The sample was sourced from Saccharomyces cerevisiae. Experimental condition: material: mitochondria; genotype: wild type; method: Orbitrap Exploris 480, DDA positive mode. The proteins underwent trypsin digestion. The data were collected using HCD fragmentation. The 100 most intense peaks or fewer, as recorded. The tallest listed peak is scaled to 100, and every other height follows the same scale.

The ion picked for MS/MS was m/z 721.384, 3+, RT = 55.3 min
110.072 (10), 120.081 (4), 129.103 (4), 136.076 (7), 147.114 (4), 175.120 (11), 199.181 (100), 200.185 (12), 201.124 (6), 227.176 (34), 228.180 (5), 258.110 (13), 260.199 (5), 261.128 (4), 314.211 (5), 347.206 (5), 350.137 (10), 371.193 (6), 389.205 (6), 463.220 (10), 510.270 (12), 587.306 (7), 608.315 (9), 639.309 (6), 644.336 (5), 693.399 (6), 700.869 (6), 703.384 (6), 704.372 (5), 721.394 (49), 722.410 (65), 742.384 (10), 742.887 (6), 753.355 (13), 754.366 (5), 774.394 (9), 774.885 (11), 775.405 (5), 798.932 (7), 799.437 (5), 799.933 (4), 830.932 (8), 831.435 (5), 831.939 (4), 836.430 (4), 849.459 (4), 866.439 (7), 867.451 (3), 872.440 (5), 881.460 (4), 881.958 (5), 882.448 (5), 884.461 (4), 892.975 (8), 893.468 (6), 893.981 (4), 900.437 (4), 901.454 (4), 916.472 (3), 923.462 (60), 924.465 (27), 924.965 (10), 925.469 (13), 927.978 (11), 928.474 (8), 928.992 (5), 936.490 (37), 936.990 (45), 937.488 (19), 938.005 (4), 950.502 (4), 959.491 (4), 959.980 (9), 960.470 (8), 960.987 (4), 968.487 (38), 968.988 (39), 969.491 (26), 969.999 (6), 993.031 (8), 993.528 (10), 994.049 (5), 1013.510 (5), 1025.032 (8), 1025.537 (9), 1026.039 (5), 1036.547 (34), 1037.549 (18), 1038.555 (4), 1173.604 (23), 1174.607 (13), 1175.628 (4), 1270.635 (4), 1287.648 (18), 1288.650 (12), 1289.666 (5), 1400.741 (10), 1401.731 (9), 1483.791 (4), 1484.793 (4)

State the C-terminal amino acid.
Residue: arginine (R).

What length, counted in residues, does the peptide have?
It has 19 residues.

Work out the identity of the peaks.
110.072 = Imm-H, 136.076 = Imm-Y, 175.120 = y(1)+, 199.181 = a(2)+, 200.185 = a(2)+ 13C, 201.124 = int LS, 227.176 = b(2)+, 228.180 = b(2)+ 13C, 261.128 = int LM(+15.99), 314.211 = b(3)+, 347.206 = y(3)+, 389.205 = int LSST, 510.270 = y(4)+, 587.306 = y(10)++, 639.309 = y(5)+, 700.869 = y(12)++, 742.384 = y(13)-CH4SO++, 742.887 = y(13)-CH4SO++ 13C, 753.355 = y(6)+, 774.394 = y(13)++, 798.932 = y(14)-CH4SO++, 799.437 = y(14)-CH4SO++ 13C, 799.933 = y(14)-CH4SO++ 13C2, 830.932 = y(14)++, 831.435 = y(14)++ 13C, 831.939 = y(14)++ 13C2, 849.459 = y(15)-CH4SO++, 866.439 = y(7)+, 881.460 = y(15)++, 881.958 = y(15)++ 13C, 923.462 = y(8)+, 924.465 = y(8)+ 13C, 925.469 = y(8)+ 13C2, 936.490 = y(17)-CH4SO++, 936.990 = y(17)-CH4SO++ 13C, 937.488 = y(17)-CH4SO++ 13C2, 959.491 = y(17)-H2O++, 959.980 = y(17)-NH3++, 968.487 = y(17)++, 968.988 = y(17)++ 13C, 969.491 = y(17)++ 13C2, 969.999 = y(17)++ 13C3, 993.031 = y(18)-CH4SO++, 993.528 = y(18)-CH4SO++ 13C, 1025.032 = y(18)++, 1025.537 = y(18)++ 13C, 1026.039 = y(18)++ 13C2, 1036.547 = y(9)+, 1037.549 = y(9)+ 13C, 1038.555 = y(9)+ 13C2, 1173.604 = y(10)+, 1174.607 = y(10)+ 13C, 1287.648 = y(11)+, 1288.650 = y(11)+ 13C, 1400.741 = y(12)+

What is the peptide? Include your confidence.
ILSSTLM(+15.99)LNHLGLNEYATR [confident]

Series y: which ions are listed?
y1, y3, y4, y5, y6, y7, y8, y9, y10, y11, y12, y13, y14, y15, y17 and y18.

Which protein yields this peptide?
Isocitrate dehydrogenase [NAD] subunit 1, mitochondrial (IDH1, P28834), residues 303 to 321.